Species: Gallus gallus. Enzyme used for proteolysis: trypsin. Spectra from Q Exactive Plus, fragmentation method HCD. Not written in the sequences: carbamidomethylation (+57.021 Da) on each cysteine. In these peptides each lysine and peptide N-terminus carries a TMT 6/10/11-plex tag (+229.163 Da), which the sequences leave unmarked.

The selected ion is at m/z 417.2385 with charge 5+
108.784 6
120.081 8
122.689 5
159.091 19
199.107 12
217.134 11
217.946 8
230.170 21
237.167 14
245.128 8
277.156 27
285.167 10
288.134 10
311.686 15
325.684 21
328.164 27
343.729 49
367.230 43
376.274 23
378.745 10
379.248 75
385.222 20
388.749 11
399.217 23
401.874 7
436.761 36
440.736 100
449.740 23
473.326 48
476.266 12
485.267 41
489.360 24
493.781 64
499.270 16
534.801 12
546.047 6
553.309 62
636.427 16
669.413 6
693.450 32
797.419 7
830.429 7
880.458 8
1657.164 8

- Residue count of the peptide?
  Residues: 14.

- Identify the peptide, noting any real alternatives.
  HWPFTVVNDAGRPK
Confidence: 0.99

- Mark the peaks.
  y1+ 376.27; y2+ 473.33; y2++ 237.17; y4++ 343.73; y5++ 379.25; y6++ 436.76; y7++ 493.78; b1+ 367.23; b2+ 553.31; b2++ 277.16; b3++ 325.68; b4+ 797.42; b4++ 399.22; b5++ 449.74; b6++ 499.27; y4-NH3+ 669.41; y7-NH3++ 485.27; y8-NH3++ 534.80; b5-H2O+ 880.46; b5-H2O++ 440.74; int PF-CO 217.13; int PF 245.13; int AGR 285.17; F immonium 120.08; W immonium 159.09; intact tag 230.17

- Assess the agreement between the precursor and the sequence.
  The computed m/z is 417.2388; the error is therefore -0.7 ppm.

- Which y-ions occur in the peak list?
  y1, y2, y4, y5, y6 and y7.

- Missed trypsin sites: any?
  It has none.

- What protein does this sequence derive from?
  Heat shock cognate 71 kDa protein (HSPA8, O73885), residues 89 to 102.